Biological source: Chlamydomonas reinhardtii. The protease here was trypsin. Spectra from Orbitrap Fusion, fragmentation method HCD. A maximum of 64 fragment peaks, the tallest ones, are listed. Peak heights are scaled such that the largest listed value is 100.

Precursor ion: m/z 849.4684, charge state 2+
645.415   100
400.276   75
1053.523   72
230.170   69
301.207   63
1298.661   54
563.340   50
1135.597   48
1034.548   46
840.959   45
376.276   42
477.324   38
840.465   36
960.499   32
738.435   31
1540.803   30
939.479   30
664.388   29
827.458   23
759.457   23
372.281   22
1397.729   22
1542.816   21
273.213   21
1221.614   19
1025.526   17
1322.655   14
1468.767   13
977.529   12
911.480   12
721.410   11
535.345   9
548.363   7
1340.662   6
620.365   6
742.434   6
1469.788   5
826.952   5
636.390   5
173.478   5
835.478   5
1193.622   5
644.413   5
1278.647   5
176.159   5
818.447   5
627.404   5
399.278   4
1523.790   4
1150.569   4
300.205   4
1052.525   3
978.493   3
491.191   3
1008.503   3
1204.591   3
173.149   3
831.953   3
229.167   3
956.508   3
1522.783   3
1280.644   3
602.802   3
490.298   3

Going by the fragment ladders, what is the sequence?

With a charge of 2+, the precursor at m/z 849.4684 amounts to 1696.922 Da as a neutral molecule.

y series, C-terminal residue first, counted from water plus a proton (19.018):
y1 376.276: +357.258 = K(+229.16)
y2 477.324: +101.048 = T
y3 548.363: +71.039 = A
y4 645.415: +97.052 = P
y5 759.457: +114.042 = N
y? 977.529: +218.072 = a gap consistent with A + M(+15.99), or M + S
y? 1034.548: +57.019 = G
y? 1135.597: +101.049 = T
y? 1298.661: +163.064 = Y
y? 1397.729: +99.068 = V
How far from the last y ion to MH+? 300.20 = A with the terminal +229.16

For the b series, read from the N-terminus and start from a proton (1.007):
b1 301.207: +300.200 = A with the terminal +229.16
b2 400.276: +99.069 = V
b3 563.340: +163.064 = Y
b4 664.388: +101.048 = T
b5 721.410: +57.022 = G
b? 939.479: +218.069 = a gap consistent with A + M(+15.99), or M + S
b? 1053.523: +114.044 = N
b? 1150.569: +97.046 = P
b? 1221.614: +71.045 = A
b? 1322.655: +101.041 = T
From the final b ion to the full peptide (MH+, water subtracted): 357.26 = K(+229.16)

Together the steps give [TMT6plex]-AVYTG<218.069>NPATK[TMT6plex], with each open stretch written as its mass.

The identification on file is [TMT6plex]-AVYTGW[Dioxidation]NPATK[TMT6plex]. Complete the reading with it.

The gap of 218.069 is W[Dioxidation], calculated 218.069.
Its calculated mass is 1696.919 Da, and the precursor gives 1696.922.

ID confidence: fairly high
Fragment annotation: whole tag = 230.170, a1+ = 273.213, b1+ = 301.207, a2+ = 372.281, y1+ = 376.276, b2+ = 400.276, y2+ = 477.324, int. TGW[Dioxidation]N = 491.191, a3+ = 535.345, y3+ = 548.363, b3+ = 563.340, y4-H2O+ = 627.404, a4+ = 636.390, y4+ = 645.415, b4+ = 664.388, b5+ = 721.410, y5-NH3+ = 742.434, y5+ = 759.457, parent-H2O++ = 840.465, parent-NH3++ = 840.959, a6+ = 911.480, b6+ = 939.479, y6-NH3+ = 960.499, y6+ = 977.529, a7+ = 1025.526, y7+ = 1034.548, b7+ = 1053.523, y8+ = 1135.597, b8+ = 1150.569, a9+ = 1193.622, b9-NH3+ = 1204.591, b9+ = 1221.614, y9-H2O+ = 1280.644, y9+ = 1298.661, b10+ = 1322.655, y10+ = 1397.729